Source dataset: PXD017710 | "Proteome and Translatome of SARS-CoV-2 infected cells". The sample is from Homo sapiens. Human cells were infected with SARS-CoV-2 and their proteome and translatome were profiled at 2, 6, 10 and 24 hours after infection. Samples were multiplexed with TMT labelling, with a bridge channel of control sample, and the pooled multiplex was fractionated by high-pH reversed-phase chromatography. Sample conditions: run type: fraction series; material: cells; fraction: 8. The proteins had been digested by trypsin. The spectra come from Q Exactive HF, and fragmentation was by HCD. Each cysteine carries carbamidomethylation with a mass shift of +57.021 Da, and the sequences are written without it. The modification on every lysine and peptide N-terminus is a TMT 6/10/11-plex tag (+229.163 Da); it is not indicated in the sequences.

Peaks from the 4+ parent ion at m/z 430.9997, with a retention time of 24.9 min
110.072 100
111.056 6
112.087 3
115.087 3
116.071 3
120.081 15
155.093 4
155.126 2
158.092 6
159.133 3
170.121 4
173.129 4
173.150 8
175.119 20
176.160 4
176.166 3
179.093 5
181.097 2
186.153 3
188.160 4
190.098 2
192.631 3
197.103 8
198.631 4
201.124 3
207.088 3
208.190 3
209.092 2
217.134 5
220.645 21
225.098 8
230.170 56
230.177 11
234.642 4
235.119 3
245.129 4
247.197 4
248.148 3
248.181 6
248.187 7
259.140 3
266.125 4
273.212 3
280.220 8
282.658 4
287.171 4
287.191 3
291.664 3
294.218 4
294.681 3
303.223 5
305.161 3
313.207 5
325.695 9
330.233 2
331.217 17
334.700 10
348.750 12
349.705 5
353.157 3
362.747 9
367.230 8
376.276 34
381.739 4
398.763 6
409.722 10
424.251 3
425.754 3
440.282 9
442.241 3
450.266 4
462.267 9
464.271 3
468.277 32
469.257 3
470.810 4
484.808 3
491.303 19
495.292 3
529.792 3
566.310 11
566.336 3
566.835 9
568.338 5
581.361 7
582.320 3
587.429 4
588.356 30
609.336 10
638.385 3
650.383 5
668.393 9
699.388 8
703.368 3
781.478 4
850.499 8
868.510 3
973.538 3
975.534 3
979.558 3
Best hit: THLSLSHQPDK (prob. 0.99)
Modifications: only the fixed ones
Precursor mass error: +1.4 ppm
Matched intensity: 54%
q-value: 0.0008
Source protein: Monofunctional C1-tetrahydrofolate synthase, mitochondrial (MTHFD1L, Q6UB35)
Location: 910-920
Observed mass: 1719.970 Da
Residues whose order the peaks leave open: H7-Q8
Interpreted peaks:
110.07,imm(H)
173.13,LS-CO internal
197.10,SH-CO internal
201.12,LS internal
207.09,SH-H2O internal
225.10,SH internal
230.17,cleaved tag
234.64,b2++
266.13,HQ internal
294.68,y3++
303.22,a1+
325.70,b4-H2O++
331.22,b1+
334.70,b4++
349.71,y4-H2O++
353.16,SHQ internal
376.28,y1+
425.75,b6-H2O++
440.28,a2+
450.27,b2-H2O+
468.28,b2+
491.30,y2+
581.36,b3+
588.36,y3+
650.38,b4-H2O+
668.39,b4+
699.39,y4-NH3+
781.48,b5+
850.50,b6-H2O+
868.51,b6+